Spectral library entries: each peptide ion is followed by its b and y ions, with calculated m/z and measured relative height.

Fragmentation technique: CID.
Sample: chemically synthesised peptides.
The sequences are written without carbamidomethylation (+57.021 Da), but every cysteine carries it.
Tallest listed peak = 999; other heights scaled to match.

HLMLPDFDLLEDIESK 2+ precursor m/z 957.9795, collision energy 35
> 363.187 8 <y3>
> 382.191 87 <b3>
> 476.271 44 <y4>
> 485.229 4 <b8^2>
> 495.275 206 <b4>
> 531.272 2 <y9^2>
> 541.771 5 <b9^2>
> 591.298 45 <y5>
> 592.328 14 <b5>
> 598.313 5 <b10^2>
> 662.319 9 <y11^2>
> 707.354 33 <b6>
> 710.846 77 <y12^2>
> 720.341 24 <y6>
> 720.347 24 <b12^2>
> 767.388 17 <y13^2>
> 776.889 21 <b13^2>
> 832.908 7 <y14^2>
> 833.425 40 <y7>
> 841.411 14 <b14^2>
> 854.423 17 <b7>
> 884.927 16 <b15^2>
> 889.450 20 <y15^2>
> 946.509 81 <y8>
> 969.450 34 <b8>
> 1061.536 26 <y9>
> 1082.534 34 <b9>
> 1195.618 25 <b10>
> 1208.604 87 <y10>
> 1323.631 59 <y11>
> 1324.661 48 <b11>
> 1420.684 999 <y12>
> 1439.688 77 <b12>
> 1533.768 176 <y13>
> 1552.772 25 <b13>
> 1664.809 266 <y14>
> 1681.814 38 <b14>
> 1768.846 11 <b15>
> 1777.893 22 <y15>

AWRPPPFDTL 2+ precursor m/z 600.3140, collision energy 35
> 233.150 54 <y2>
> 258.124 39 <b2>
> 304.669 1 <b5^2>
> 348.177 15 <y3>
> 353.195 5 <b6^2>
> 414.225 929 <b3>
> 471.756 16 <y8^2>
> 484.243 73 <b8^2>
> 495.245 4 <y4>
> 511.278 18 <b4>
> 534.767 999 <b9^2>
> 564.795 12 <y9^2>
> 608.330 4 <b5>
> 689.350 17 <y6>
> 705.383 6 <b6>
> 786.403 837 <y7>
> 852.452 90 <b7>
> 942.504 82 <y8>
> 967.478 143 <b8>
> 1068.526 34 <b9>
> 1128.584 1 <y9>

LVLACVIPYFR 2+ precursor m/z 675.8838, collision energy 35
> 213.160 40 <b2>
> 322.187 14 <y2>
> 326.244 58 <b3>
> 348.197 1 <y5^2>
> 397.281 58 <b4>
> 397.732 58 <y6^2>
> 477.747 63 <y7^2>
> 485.251 21 <y3>
> 513.266 20 <y8^2>
> 557.312 136 <b5>
> 569.807 235 <y9^2>
> 582.303 999 <y4>
> 619.342 13 <y10^2>
> 656.380 254 <b6>
> 695.388 361 <y5>
> 769.464 485 <b7>
> 794.456 180 <y6>
> 866.517 14 <b8>
> 954.487 270 <y7>
> 1025.524 165 <y8>
> 1029.580 10 <b9>
> 1138.608 92 <y9>
> 1176.649 22 <b10>
> 1237.676 1 <y10>

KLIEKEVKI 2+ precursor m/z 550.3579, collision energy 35
> 242.186 29 <b2>
> 260.197 58 <y2>
> 306.708 1 <b5^2>
> 355.270 30 <b3>
> 359.265 129 <y3>
> 371.229 5 <b6^2>
> 373.226 2 <y6^2>
> 420.763 6 <b7^2>
> 429.768 22 <y7^2>
> 484.811 999 <b8^2>
> 486.310 129 <y8^2>
> 488.308 27 <y4>
> 612.408 42 <b5>
> 616.403 69 <y5>
> 741.451 124 <b6>
> 745.445 83 <y6>
> 840.519 242 <b7>
> 858.529 204 <y7>
> 968.614 7 <b8>
> 971.614 142 <y8>

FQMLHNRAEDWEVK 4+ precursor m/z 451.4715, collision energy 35
> 147.113 74 <y1>
> 188.116 2 <y3^2>
> 246.181 436 <y2>
> 276.134 161 <b2>
> 281.155 10 <y4^2>
> 329.163 58 <b5^2>
> 333.504 11 <b8^3>
> 344.842 16 <y8^3>
> 375.224 38 <y3>
> 376.519 24 <b9^3>
> 382.856 17 <y9^3>
> 386.184 30 <b6^2>
> 407.175 76 <b3>
> 428.542 170 <y10^3>
> 464.235 17 <b7^2>
> 466.237 80 <y11^3>
> 476.887 146 <b11^3>
> 499.753 24 <b8^2>
> 509.917 999 <y12^3>
> 516.759 43 <y8^2>
> 519.902 314 <b12^3>
> 520.259 314 <b4>
> 552.603 515 <y13^3>
> 552.924 515 <b13^3>
> 561.303 121 <y4>
> 564.274 49 <b9^2>
> 573.781 259 <y9^2>
> 621.788 266 <b10^2>
> 642.310 310 <y10^2>
> 657.318 18 <b5>
> 676.330 26 <y5>
> 714.828 490 <b11^2>
> 764.372 11 <y12^2>
> 771.361 21 <b6>
> 779.349 203 <b12^2>
> 805.373 10 <y6>
> 876.410 3 <y7>
> 927.462 1 <b7>
> 1127.542 1 <b9>

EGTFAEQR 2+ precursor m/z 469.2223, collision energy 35
> 175.119 149 <y1>
> 187.071 19 <b2>
> 252.132 2 <y4^2>
> 288.119 45 <b3>
> 303.178 570 <y2>
> 325.666 115 <y5^2>
> 376.190 136 <y6^2>
> 432.220 999 <y3>
> 435.187 32 <b4>
> 503.257 834 <y4>
> 506.225 32 <b5>
> 635.267 28 <b6>
> 650.326 214 <y5>
> 751.373 55 <y6>
> 763.326 20 <b7>
> 808.395 13 <y7>

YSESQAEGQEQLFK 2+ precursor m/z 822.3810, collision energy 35
> 251.103 21 <b2>
> 294.181 116 <y2>
> 380.145 37 <b3>
> 407.265 113 <y3>
> 425.227 2 <y7^2>
> 467.177 60 <b4>
> 489.748 3 <y8^2>
> 525.267 4 <y9^2>
> 535.324 138 <y4>
> 589.296 21 <y10^2>
> 595.236 127 <b5>
> 632.812 35 <y11^2>
> 664.366 243 <y5>
> 666.273 116 <b6>
> 697.333 121 <y12^2>
> 740.849 58 <y13^2>
> 792.425 116 <y6>
> 795.316 205 <b7>
> 849.446 999 <y7>
> 852.337 29 <b8>
> 978.489 697 <y8>
> 980.396 103 <b9>
> 1049.526 863 <y9>
> 1109.438 84 <b10>
> 1177.585 164 <y10>
> 1237.497 98 <b11>
> 1264.617 271 <y11>
> 1350.581 164 <b12>
> 1393.659 38 <y12>
> 1480.691 58 <y13>
> 1497.649 160 <b13>

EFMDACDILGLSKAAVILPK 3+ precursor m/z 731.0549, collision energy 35
> 244.166 11 <y2>
> 277.118 25 <b2>
> 285.205 1 <y5^2>
> 320.723 1 <y6^2>
> 356.242 2 <y7^2>
> 357.250 15 <y3>
> 408.159 7 <b3>
> 420.289 23 <y8^2>
> 463.805 64 <y9^2>
> 470.334 15 <y4>
> 520.347 36 <y10^2>
> 523.186 6 <b4>
> 548.858 229 <y11^2>
> 569.402 28 <y5>
> 594.223 16 <b5>
> 605.400 153 <y12^2>
> 640.439 57 <y6>
> 661.942 69 <y13^2>
> 711.476 77 <y7>
> 719.456 409 <y14^2>
> 740.844 1 <b13^2>
> 754.253 5 <b6>
> 776.363 1 <b14^2>
> 799.471 999 <y15^2>
> 811.881 2 <b15^2>
> 834.990 707 <y16^2>
> 839.571 4 <y8>
> 861.415 4 <b16^2>
> 869.280 3 <b7>
> 917.958 5 <b17^2>
> 926.603 4 <y9>
> 958.023 414 <y18^2>
> 982.365 2 <b8>
> 1039.687 1 <y10>
> 1095.448 3 <b9>
> 1096.709 6 <y11>
> 1152.470 2 <b10>
> 1209.793 1 <y12>
> 1265.554 3 <b11>
> 1322.877 1 <y13>
> 1352.586 1 <b12>
> 1437.904 1 <y14>
> 1480.681 1 <b13>
> 1783.999 1 <y17>

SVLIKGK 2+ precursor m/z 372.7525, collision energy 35
> 147.113 7 <y1>
> 187.108 456 <b2>
> 204.134 32 <y2>
> 223.160 1 <y4^2>
> 271.189 8 <b5^2>
> 279.702 225 <y5^2>
> 299.700 4 <b6^2>
> 300.192 107 <b3>
> 329.237 53 <y6^2>
> 332.229 88 <y3>
> 413.276 24 <b4>
> 445.313 347 <y4>
> 541.371 21 <b5>
> 558.397 999 <y5>
> 598.392 8 <b6>
> 657.466 5 <y6>

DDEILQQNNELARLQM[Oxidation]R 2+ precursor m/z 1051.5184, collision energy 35
> 322.154 12 <y2>
> 360.104 43 <b3>
> 450.213 19 <y3>
> 473.188 44 <b4>
> 516.785 25 <y8^2>
> 563.297 16 <y4>
> 573.806 19 <y9^2>
> 586.272 31 <b5>
> 694.857 8 <y11^2>
> 714.330 34 <b6>
> 719.398 41 <y5>
> 790.435 14 <y6>
> 826.916 20 <b14^2>
> 842.389 26 <b7>
> 871.970 181 <y14^2>
> 890.945 37 <b15^2>
> 903.519 42 <y7>
> 936.491 976 <y15^2>
> 956.432 7 <b8>
> 994.005 999 <y16^2>
> 1032.562 17 <y8>
> 1070.475 21 <b9>
> 1146.605 19 <y9>
> 1199.517 31 <b10>
> 1312.602 11 <b11>
> 1383.639 7 <b12>
> 1388.706 8 <y11>
> 1516.765 8 <y12>
> 1539.740 30 <b13>
> 1629.849 9 <y13>
> 1780.882 21 <b15>
> 1927.918 22 <b16>